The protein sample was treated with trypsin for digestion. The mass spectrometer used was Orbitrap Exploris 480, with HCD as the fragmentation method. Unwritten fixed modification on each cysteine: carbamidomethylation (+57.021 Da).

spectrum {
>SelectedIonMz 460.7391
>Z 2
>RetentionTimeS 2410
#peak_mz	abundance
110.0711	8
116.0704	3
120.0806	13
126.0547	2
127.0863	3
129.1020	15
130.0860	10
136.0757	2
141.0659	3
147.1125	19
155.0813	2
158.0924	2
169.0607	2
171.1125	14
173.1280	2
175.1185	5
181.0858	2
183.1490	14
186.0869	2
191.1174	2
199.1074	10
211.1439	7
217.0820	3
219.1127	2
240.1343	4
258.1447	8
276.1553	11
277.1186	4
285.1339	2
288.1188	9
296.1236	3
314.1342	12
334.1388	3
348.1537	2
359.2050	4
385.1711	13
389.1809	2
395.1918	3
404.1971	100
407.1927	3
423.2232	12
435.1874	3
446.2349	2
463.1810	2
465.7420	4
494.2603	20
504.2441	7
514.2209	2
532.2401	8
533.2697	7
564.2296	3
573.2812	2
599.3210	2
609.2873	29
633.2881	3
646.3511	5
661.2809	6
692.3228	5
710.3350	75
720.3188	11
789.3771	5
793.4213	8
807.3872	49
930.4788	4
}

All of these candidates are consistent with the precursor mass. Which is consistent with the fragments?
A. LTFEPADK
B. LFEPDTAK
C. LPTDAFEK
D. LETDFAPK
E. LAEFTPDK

C; LPTDAFEK. Matches (b and y ions) = 3 for A, 3 for B, 9 for C, 3 for D and 3 for E.

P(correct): 0.99
Annotated peaks: y7++ at 404.20; y6 at 710.34; y7 at 807.39; y5 at 609.29; y4 at 494.26; y1 at 147.11; y1-H2O at 129.10; a2 at 183.15; int. PT-CO at 171.11; int. PTDA at 385.17; imm(F) at 120.08; y3 at 423.22; int. PTD at 314.13; y2 at 276.16; int. PT at 199.11; y1-NH3 at 130.09; int. TDA at 288.12; y2-H2O at 258.14; int. PTDAF at 532.24; b2 at 211.14; int. PTDAFE at 661.28; y6-H2O at 692.32; y7-H2O at 789.38; int. FE at 277.12; int. DAF at 334.14; int. TDAF at 435.19; int. TD at 217.08; int. PTD-H2O at 296.12; y7-H2O++ at 395.19; int. AF at 219.11; int. AF-CO at 191.12; int. DAFE at 463.18; int. AFE at 348.15
Further peaks fit a co-eluting peptide: ANGPLHFISSPSR [z=3] - y1 at 175.12; b2 at 186.09; y3 at 359.21; y4 at 446.23; y5 at 533.27; y6 at 646.35; y7 at 793.42; y8 at 930.48